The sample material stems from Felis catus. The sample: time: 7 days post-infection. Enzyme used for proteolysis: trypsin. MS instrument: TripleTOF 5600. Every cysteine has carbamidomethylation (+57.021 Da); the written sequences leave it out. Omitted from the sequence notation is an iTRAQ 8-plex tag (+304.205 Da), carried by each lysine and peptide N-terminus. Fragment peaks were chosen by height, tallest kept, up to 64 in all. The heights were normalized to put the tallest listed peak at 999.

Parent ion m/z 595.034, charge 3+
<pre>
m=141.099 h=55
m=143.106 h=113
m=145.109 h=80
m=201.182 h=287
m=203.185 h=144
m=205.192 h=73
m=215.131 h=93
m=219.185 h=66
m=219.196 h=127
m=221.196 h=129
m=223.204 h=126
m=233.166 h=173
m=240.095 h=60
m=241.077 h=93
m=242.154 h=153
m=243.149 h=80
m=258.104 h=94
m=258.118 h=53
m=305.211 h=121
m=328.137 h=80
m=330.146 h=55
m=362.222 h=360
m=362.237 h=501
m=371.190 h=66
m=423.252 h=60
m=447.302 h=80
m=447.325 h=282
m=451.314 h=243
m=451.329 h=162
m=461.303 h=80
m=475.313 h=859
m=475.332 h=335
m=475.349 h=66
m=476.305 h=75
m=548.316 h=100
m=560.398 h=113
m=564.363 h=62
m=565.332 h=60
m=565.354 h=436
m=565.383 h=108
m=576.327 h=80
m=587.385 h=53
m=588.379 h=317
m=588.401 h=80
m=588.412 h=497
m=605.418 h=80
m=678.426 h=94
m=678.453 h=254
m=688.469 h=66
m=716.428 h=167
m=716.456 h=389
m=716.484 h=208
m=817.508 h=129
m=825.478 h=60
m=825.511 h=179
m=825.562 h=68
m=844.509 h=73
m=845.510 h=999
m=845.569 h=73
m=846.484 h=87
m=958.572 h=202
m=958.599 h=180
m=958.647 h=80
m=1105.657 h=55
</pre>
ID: GILQELFLNK (prob. 99%)
PTMs: only the fixed ones; Elemental formula: C69[13C]14H139N19[15N]2O21; Share of listed intensity explained: 46%; Bonds covered: 9 of 9; Protein match: Serine/threonine-protein phosphatase 1 regulatory subunit 10 (PPP1R10, A0ABI7ZXY4); Residues: 552-561; Organism: Felis catus; Order not shown by the fragments: none
Identified fragments: 305.21 = cleaved tag, 362.24 = b1, 371.19 = internal LQE, 447.33 = a2, 451.31 = y1, 475.31 = b2, 560.40 = a3, 565.35 = y2, 588.40 = b3, 678.45 = y3, 688.47 = a4, 716.46 = b4, 817.51 = a5, 825.51 = y4, 845.51 = b5, 958.60 = b6, 1105.66 = b7